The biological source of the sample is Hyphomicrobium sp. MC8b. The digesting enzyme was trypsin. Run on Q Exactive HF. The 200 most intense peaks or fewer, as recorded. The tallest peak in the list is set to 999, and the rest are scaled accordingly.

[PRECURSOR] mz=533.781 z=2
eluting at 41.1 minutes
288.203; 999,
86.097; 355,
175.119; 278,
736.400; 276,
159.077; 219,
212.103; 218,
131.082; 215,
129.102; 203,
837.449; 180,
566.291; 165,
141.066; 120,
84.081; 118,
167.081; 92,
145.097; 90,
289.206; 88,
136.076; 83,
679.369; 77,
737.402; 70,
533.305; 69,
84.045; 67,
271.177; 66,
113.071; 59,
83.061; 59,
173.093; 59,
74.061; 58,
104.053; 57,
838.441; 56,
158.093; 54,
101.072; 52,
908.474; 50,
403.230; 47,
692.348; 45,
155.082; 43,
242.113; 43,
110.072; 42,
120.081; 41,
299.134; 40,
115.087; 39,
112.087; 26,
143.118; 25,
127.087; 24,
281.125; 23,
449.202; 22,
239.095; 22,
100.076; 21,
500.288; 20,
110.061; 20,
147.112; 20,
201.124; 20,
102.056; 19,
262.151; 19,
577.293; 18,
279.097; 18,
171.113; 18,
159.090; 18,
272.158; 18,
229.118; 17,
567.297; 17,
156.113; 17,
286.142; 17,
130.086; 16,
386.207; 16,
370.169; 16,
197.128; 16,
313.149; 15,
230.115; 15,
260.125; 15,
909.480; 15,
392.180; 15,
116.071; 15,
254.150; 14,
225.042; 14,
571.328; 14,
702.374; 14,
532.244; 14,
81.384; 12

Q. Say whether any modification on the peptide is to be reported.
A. No reportable modification.

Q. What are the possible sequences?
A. ASATGIYDIR
Est. probability: 0.99

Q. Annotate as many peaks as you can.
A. 74.061 [imm(T)] | 86.097 [imm(L/I)] | 112.087 [imm(R-NH3)] | 131.082 [a2] | 136.076 [imm(Y)] | 141.066 [b2-H2O] | 143.118 [int(GI-CO)] | 145.097 [int(AT-CO)] | 155.082 [int(AT-H2O)] | 158.093 [y1-NH3] | 159.077 [b2] | 171.113 [int(GI)] | 173.093 [int(AT)] | 175.119 [y1] | 201.124 [int(DI-CO)] | 212.103 [b3-H2O] | 229.118 [int(DI)] | 230.115 [b3] | 242.113 [int(SAT-H2O)] | 260.125 [int(SAT)] | 271.177 [y2-NH3] | 279.097 [int(YD)] | 288.203 [y2] | 289.206 [y2 13C] | 313.149 [b4-H2O] | 370.169 [b5-H2O] | 386.207 [y3-NH3] | 392.180 [int(IYD)] | 403.230 [y3] | 449.202 [int(GIYD)] | 566.291 [y4] | 567.297 [y4 13C] | 679.369 [y5] | 736.400 [y6] | 737.402 [y6 13C] | 837.449 [y7] | 908.474 [y8] | 909.480 [y8 13C]

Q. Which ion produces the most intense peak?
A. Peak at m/z 288.203, assigned y2: the last 2 residues (IR), charge 1+.

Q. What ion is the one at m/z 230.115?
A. The ion observed at m/z 230.115 is b3. It represents the first 3 residues (ASA), charge 1+.

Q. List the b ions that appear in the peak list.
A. b2 and b3.

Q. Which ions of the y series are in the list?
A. y1, y2, y3, y4, y5, y6, y7 and y8.